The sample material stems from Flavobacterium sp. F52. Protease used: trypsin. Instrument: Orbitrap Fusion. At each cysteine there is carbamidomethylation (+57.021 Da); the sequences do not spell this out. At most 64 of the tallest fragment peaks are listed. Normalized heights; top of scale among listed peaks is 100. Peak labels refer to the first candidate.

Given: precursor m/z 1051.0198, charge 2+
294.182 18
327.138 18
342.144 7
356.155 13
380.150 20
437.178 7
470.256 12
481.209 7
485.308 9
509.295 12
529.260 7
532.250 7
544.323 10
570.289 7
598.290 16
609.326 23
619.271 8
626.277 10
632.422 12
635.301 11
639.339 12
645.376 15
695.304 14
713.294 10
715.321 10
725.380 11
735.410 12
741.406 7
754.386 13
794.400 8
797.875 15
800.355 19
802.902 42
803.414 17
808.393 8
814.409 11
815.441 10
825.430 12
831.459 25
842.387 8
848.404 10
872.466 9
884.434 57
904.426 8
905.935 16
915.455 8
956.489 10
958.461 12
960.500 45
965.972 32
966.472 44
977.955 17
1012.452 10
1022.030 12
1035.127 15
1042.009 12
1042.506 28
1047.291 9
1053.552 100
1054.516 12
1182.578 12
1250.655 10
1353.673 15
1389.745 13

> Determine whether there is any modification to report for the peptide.
No, none to report.

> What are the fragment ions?
884.434 is y15²⁺, 966.472 is y16²⁺ M+1, 802.902 is y14²⁺, 965.972 is y16²⁺, 1042.506 is precursor-NH3²⁺, 831.459 is y6, 800.355 is b7, 294.182 is y2, 977.955 is b17²⁺, 598.290 is b5, 645.376 is y5, 695.304 is b6-H2O, 1042.009 is precursor-H2O²⁺, 814.409 is y6-NH3, 544.323 is y4, 794.400 is y14-NH3²⁺, 904.426 is b16²⁺, 570.289 is a5

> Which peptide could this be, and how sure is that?
#1 AVYYTDSTQLGAWTHLFK (prob. 99%)

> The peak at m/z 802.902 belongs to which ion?
mz=802.902; ion=y14²⁺; description=the last 14 residues (TDSTQLGAWTHLFK), charge 2+

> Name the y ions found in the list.
y2, y4, y5, y6, y14, y15 and y16.

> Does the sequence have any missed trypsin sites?
Count: 0.